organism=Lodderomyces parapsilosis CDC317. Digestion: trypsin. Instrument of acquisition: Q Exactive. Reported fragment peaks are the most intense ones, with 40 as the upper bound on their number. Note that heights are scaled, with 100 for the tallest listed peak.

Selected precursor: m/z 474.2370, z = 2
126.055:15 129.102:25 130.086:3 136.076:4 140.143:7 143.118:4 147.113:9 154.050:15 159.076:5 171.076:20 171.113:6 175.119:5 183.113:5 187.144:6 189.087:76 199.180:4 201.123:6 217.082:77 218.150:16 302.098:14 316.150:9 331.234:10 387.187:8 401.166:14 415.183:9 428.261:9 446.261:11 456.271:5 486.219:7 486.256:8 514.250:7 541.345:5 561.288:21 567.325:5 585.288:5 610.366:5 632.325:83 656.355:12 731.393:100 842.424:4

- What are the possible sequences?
  SEVADDIAK (confidence 99%)

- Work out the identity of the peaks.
  * 129.102 = y1-H2O+
* 130.086 = y1-NH3+
* 143.118 = int VA-CO
* 147.113 = y1+
* 171.113 = int VA
* 189.087 = a2+
* 201.123 = y2-NH3+
* 217.082 = b2+
* 218.150 = y2+
* 302.098 = int ADD
* 316.150 = b3+
* 331.234 = y3+
* 387.187 = b4+
* 401.166 = int VADD
* 415.183 = int EVAD
* 446.261 = y4+
* 561.288 = y5+
* 632.325 = y6+
* 731.393 = y7+
* 842.424 = y8-H2O+

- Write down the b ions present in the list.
  b2, b3 and b4.

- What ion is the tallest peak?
  The ion at m/z 731.393 is y7+, corresponding to the last 7 residues (VADDIAK), charge 1+.

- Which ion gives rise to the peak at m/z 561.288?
  m/z 561.288 is labelled y5+, which refers to the last 5 residues (DDIAK), charge 1+.